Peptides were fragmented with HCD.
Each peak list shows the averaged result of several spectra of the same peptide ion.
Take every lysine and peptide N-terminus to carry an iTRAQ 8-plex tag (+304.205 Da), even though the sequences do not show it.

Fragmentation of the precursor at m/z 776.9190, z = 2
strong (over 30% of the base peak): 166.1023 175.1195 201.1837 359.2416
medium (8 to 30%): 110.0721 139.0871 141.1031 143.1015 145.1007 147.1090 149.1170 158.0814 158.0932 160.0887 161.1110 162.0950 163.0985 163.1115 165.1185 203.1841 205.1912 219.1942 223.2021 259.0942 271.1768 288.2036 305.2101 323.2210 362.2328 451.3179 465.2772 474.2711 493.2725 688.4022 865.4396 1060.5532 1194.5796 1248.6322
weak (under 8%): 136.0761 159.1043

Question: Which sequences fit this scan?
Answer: GMSGLDTLN[Deamidated]ALR
Confidence: 0.99

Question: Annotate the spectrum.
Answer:
- y(1)-NH3, 158.0932
- y(1), 175.1195
- y(2)-NH3, 271.1768
- y(2), 288.2036
- whole tag, 305.2101
- y(3), 359.2416
- b(1), 362.2328
- a(2), 465.2772
- y(4), 474.2711
- b(2), 493.2725
- y(6), 688.4022
- b(6), 865.4396
- y(10), 1060.5532
- b(9), 1194.5796
- b(10)-NH3, 1248.6322